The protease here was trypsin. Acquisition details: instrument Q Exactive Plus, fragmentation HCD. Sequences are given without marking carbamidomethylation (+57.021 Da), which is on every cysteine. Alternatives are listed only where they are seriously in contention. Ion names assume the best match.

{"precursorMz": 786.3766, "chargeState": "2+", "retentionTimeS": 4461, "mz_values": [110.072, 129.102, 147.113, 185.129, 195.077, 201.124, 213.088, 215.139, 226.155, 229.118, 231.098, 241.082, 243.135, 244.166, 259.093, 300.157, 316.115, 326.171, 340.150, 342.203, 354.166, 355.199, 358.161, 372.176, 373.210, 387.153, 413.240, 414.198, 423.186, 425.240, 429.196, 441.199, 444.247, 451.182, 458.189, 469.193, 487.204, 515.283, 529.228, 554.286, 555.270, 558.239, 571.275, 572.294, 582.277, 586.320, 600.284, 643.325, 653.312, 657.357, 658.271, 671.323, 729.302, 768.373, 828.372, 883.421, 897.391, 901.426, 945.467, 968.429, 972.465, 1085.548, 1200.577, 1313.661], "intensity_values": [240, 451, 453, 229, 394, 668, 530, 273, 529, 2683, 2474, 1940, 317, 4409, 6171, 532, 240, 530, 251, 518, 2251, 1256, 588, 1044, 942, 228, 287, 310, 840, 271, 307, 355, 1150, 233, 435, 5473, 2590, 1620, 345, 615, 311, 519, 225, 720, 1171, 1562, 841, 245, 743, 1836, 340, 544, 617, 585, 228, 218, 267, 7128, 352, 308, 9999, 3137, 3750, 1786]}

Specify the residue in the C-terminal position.
Residue: lysine (K).

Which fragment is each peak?
  147.113 y1 +K
  244.166 y2 +P
  373.210 y3 +E
  444.247 y4 +A
  515.283 y5 +A
  586.320 y6 +A
  657.357 y7 +A
  901.426 y9 +DE
  972.465 y10 +A
  1085.548 y11 +L
  1200.577 y12 +D
  1313.661 y13 +L
  259.093 b2 +EE
  372.176 b3 +L
  487.204 b4 +D
  600.284 b5 +L
  671.323 b6 +A
  129.102 y1-H2O
  226.155 y2-H2O
  355.199 y3-H2O
  883.421 y9-H2O
  241.082 b2-H2O
  354.166 b3-H2O
  469.193 b4-H2O
  582.277 b5-H2O
  653.312 b6-H2O
  897.391 b8-H2O
  968.429 b9-H2O
  231.098 a2
  572.294 a5
  185.129 int(LA)
  201.124 int(LD-CO)
  215.139 int(EL-CO)
  229.118 int(LD)
  243.135 int(EL)
  300.157 int(DLA)
  316.115 int(ADE)
  340.150 int(ELD-H2O)
  342.203 int(LDL)
  358.161 int(ELD)
  387.153 int(ADEA)
  413.240 int(LDLA)
  429.196 int(LADE)

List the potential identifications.
EELDLADEAAAAEPK (prob. 99%)

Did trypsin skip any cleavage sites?
There are none.